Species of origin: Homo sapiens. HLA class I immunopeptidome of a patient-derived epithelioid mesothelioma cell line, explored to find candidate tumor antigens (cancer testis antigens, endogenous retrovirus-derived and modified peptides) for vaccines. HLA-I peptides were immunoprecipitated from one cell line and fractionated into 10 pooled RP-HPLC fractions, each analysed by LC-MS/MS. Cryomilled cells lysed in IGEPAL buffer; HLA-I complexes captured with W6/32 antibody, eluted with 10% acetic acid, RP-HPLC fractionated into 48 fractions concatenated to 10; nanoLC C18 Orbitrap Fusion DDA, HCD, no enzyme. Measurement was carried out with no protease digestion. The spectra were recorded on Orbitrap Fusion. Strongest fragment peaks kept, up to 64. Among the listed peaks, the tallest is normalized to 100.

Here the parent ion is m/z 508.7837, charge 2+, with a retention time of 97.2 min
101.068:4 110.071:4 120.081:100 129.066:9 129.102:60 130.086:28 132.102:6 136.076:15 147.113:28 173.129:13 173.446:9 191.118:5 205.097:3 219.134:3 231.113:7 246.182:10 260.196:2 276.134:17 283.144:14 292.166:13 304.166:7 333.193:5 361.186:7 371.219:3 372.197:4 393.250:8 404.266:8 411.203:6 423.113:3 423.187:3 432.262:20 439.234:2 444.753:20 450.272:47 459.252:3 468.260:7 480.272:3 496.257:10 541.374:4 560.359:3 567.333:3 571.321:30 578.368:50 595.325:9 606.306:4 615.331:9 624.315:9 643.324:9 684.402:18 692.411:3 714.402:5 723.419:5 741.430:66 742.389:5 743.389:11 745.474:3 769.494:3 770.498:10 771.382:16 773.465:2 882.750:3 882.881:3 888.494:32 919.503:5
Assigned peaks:
mz,ion
120.08,imm(F)
741.43,y6
129.10,y1-H2O
578.37,y5
450.27,y4
888.49,y7
130.09,y1-NH3
147.11,y1
432.26,y4-H2O
444.75,y7++
276.13,b3
771.38,b7
136.08,imm(Y)
292.17,int. YK
743.39,a7
496.26,int. FYKG
246.18,y2
129.07,b2
624.32,b6
393.25,y3
304.17,int. GFV
333.19,int. KGF
606.31,b6-H2O
371.22,y6++
205.10,int. GF
480.27,y8++
439.23,int. FYK
Ranking:
#1 GAFYKGFVK: 99%
Molecular formula: C51H73N11O11
Theoretical neutral mass: 1015.5491 Da
Precursor mass error: +3.7 ppm
Share of listed intensity explained: 71%
Bonds covered: 8 of 8
Organism: Homo sapiens
Precursor neutral mass: 1015.553 Da